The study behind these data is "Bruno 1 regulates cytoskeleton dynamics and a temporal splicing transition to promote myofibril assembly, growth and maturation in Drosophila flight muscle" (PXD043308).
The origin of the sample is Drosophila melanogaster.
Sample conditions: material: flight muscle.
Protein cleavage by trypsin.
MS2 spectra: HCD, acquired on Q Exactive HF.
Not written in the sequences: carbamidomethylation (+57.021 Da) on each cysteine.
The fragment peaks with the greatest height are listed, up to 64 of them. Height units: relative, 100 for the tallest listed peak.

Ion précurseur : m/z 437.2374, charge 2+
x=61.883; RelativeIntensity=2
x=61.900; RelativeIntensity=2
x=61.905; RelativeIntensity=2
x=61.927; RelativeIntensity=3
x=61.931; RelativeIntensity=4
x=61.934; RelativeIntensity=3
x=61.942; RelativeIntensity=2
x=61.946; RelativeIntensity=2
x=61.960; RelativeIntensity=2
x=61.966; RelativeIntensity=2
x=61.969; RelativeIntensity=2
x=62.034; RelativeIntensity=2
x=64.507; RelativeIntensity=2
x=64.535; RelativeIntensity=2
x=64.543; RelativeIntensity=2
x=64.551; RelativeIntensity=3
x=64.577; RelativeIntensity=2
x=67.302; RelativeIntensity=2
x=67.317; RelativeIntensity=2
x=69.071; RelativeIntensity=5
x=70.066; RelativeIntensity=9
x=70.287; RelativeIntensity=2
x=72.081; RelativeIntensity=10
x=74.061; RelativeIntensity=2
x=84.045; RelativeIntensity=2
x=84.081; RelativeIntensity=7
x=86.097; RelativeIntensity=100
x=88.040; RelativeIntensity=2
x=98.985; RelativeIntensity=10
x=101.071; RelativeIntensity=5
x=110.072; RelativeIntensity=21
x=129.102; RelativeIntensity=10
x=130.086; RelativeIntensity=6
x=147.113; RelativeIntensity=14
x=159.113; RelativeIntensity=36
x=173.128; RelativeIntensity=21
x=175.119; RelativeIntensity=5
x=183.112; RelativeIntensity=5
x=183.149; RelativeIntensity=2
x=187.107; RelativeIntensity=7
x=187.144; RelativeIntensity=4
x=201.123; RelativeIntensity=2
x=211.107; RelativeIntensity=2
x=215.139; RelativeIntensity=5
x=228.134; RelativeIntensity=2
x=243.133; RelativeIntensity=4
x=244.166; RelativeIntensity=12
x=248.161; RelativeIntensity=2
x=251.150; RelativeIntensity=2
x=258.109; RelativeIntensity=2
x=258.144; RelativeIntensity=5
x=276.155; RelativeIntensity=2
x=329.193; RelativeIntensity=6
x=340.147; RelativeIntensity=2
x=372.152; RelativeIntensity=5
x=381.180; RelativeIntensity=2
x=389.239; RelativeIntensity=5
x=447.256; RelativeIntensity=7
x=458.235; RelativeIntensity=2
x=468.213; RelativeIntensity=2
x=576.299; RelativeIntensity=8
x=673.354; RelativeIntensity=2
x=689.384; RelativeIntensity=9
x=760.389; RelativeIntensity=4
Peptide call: INQEIEK, high
Precursor mass error: -0.1 ppm; Matched intensity: 40%; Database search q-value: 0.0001; Protein: G protein alpha q subunit (Galphaq, P23625); Protein's organism: Drosophila melanogaster; Observed mass: 872.460 Da; Order not shown by the fragments: Q3-E4
Ions assigned: 84.05 = imm E-H2O, 84.08 = imm K-NH3, 86.10 = imm L/I, 101.07 = imm Q, 129.10 = y1-H2O, 130.09 = y1-NH3, 147.11 = y1, 211.11 = b2-NH3, 228.13 = b2, 258.14 = y2-H2O, 276.16 = y2, 372.15 = NQE internal, 389.24 = y3, 468.21 = b4-NH3, 760.39 = y6